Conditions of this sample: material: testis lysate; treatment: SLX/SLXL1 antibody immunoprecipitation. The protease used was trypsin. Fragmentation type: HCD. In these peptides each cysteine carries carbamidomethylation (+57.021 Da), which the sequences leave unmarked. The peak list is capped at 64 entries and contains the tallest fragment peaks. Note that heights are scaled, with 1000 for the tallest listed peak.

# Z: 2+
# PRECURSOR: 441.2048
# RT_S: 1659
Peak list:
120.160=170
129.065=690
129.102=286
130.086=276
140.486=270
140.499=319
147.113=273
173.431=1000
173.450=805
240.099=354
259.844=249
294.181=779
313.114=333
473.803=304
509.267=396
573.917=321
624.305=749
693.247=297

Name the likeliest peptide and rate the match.
EQDSQFK
Conf.: 99%
Alternative assignments: -

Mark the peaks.
y1-H2O	129.102
y1-NH3	130.086
y1	147.113
b2-H2O	240.099
y2	294.181
y4	509.267
y5	624.305